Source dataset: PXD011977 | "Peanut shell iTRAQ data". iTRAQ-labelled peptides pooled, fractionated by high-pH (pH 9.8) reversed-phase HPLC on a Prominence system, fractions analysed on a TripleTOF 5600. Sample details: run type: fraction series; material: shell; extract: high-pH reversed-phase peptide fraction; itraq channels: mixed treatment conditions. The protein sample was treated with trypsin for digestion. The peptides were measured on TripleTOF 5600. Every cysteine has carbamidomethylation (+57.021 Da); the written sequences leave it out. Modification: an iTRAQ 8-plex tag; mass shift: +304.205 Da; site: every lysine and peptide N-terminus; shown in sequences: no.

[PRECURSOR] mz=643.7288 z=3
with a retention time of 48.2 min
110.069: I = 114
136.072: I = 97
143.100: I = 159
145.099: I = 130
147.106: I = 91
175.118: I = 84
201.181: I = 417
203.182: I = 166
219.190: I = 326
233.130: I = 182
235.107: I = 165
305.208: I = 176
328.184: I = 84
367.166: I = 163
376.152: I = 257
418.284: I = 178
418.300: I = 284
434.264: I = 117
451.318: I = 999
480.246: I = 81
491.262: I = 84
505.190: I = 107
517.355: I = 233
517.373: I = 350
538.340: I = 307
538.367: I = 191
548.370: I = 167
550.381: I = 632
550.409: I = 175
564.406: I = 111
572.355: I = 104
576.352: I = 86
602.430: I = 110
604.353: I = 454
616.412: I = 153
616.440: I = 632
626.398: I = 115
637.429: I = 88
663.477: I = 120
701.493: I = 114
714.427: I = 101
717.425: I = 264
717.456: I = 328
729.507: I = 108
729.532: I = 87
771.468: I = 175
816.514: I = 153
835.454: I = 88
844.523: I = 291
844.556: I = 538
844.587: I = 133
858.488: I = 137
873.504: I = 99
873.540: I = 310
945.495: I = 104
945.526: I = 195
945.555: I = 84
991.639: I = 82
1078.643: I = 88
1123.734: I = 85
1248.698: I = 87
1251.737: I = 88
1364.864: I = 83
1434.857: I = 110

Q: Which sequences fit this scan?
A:
  IVVLDFSSTLVK, probability 99%

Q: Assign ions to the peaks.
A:
451.318  y1
550.381  y2
663.477  y3
418.300  b1
517.373  b2
616.440  b3
729.507  b4
844.556  b5
991.639  b6
1078.643  b7
1248.698  b9-18